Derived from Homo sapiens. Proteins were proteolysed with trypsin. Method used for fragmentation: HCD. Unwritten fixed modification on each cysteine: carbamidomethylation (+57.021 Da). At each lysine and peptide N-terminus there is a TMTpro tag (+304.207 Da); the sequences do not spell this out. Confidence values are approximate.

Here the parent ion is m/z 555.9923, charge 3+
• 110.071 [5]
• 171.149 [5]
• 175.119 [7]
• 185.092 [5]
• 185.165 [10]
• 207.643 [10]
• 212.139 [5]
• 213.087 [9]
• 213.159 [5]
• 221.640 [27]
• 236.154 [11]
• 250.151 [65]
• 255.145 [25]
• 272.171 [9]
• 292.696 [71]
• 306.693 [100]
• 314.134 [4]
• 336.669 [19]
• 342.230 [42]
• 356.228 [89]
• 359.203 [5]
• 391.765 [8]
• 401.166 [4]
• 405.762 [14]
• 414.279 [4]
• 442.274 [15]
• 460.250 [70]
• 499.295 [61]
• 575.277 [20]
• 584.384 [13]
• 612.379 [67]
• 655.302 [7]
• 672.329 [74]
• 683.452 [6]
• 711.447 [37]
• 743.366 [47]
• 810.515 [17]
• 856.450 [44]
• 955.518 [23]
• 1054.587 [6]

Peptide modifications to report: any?
Negative.

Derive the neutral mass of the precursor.
It is 1664.955 Da, since (m/z − 1.00728) × 3 gives that value.

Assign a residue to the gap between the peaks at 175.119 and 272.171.
The spacing of 97.052 matches proline (P), whose residue mass is 97.053.

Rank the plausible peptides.
HGLVVIAPDTSPR
ID confidence: 0.99
Next best: none

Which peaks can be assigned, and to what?
imm(H): 110.07
y1: 175.12
int. SP: 185.09
int. LV-CO: 185.17
int. PD: 213.09
int. LV: 213.16
b1^2+: 221.64
b2^2+: 250.15
y2-NH3: 255.15
y2: 272.17
b3^2+: 306.69
int. PDT: 314.13
y6^2+: 336.67
b4^2+: 356.23
y3: 359.20
int. PDTS: 401.17
b5^2+: 405.76
a1: 414.28
b1: 442.27
y4: 460.25
b2: 499.30
y5: 575.28
a3: 584.38
b3: 612.38
y6-NH3: 655.30
y6: 672.33
a4: 683.45
b4: 711.45
y7: 743.37
b5: 810.52
y8: 856.45
y9: 955.52
y10: 1054.59

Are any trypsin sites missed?
There are none.